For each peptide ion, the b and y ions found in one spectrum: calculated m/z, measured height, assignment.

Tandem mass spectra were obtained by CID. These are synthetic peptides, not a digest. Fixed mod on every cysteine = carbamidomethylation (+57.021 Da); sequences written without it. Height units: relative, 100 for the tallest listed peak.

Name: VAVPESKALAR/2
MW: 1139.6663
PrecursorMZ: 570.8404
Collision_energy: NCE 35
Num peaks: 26
171.113 2 b2
175.119 1 y1
246.156 1 y2
270.181 3 b3
323.206 1 y6++
356.205 1 b7++
359.240 1 y3
367.234 1 b4
387.727 1 y7++
430.277 3 y4
436.253 100 y8++
448.266 1 b9++
485.788 31 y9++
496.277 1 b5
521.306 5 y10++
558.372 3 y5
583.309 8 b6
645.404 8 y6
711.404 1 b7
774.447 3 y7
782.441 1 b8
871.500 49 y8
895.525 1 b9
966.562 1 b10
970.568 2 y9
1041.605 1 y10

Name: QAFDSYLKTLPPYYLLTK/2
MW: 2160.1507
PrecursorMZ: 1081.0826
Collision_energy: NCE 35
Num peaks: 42
347.171 1 b3
361.245 1 y3
462.198 1 b4
474.329 3 y4
527.764 1 b9++
549.230 1 b5
584.306 2 b10++
632.832 1 b11++
637.392 3 y5
681.359 1 b12++
712.294 2 b6
725.439 2 y12++
762.890 2 b13++
800.455 1 y6
825.378 5 b7
844.422 4 b14++
850.487 22 y14++
897.508 4 y7
900.964 3 b15++
908.001 2 y15++
953.473 6 b8
957.506 3 b16++
981.535 7 y16++
994.561 100 y8
1008.030 3 b17++
1017.053 12 y17++
1054.520 7 b9
1107.645 12 y9
1167.604 21 b10
1208.693 30 y10
1264.657 1 b11
1336.787 13 y11
1361.710 1 b12
1449.872 8 y12
1524.773 1 b13
1612.935 2 y13
1687.837 1 b14
1699.967 3 y14
1800.921 1 b15
1814.994 1 y15
1914.005 1 b16
1962.062 1 y16

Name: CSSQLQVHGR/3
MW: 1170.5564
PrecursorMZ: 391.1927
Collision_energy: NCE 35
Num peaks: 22
175.119 10 y1
185.103 9 y3++
232.140 12 y2
234.638 7 y4++
248.070 11 b2
298.667 10 y5++
335.102 6 b3
355.209 81 y6++
369.199 32 y3
419.238 14 y7++
462.754 100 y8++
463.161 100 b4
468.268 49 y4
470.719 4 b8++
499.230 2 b9++
506.270 34 y9++
576.245 6 b5
596.326 9 y5
704.303 7 b6
709.410 3 y6
803.372 1 b7
837.469 1 y7

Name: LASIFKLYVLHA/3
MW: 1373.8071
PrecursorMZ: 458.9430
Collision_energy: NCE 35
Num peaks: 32
170.603 1 y3++
185.128 7 b2
220.137 1 y4++
227.114 1 y2
272.160 1 b3
301.668 1 y5++
330.708 1 b6++
340.198 1 y3
358.211 2 y6++
385.245 1 b4
387.250 1 b7++
422.258 1 y7++
439.266 13 y4
468.781 1 b8++
495.792 12 y8++
518.315 1 b9++
532.313 1 b5
552.334 3 y9++
574.858 1 b10++
595.850 100 y10++
602.330 3 y5
631.369 8 y11++
643.387 1 b11++
660.408 1 b6
715.414 2 y6
773.492 1 b7
843.509 1 y7
936.555 1 b8
990.577 1 y8
1035.624 1 b9
1103.661 1 y9
1148.708 1 b10

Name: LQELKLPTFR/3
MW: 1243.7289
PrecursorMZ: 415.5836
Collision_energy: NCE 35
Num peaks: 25
161.597 1 y2++
175.119 1 y1
212.121 1 y3++
242.150 27 b2
260.648 27 y4++
306.689 1 b5++
317.190 9 y5++
322.187 2 y2
363.231 9 b6++
371.193 6 b3
381.237 2 y6++
423.235 5 y3
437.779 15 y7++
462.282 1 b8++
484.277 10 b4
502.300 100 y8++
520.288 28 y4
535.816 1 b9++
566.330 25 y9++
612.372 6 b5
633.372 5 y5
725.456 6 b6
761.467 1 y6
822.508 1 b7
874.551 1 y7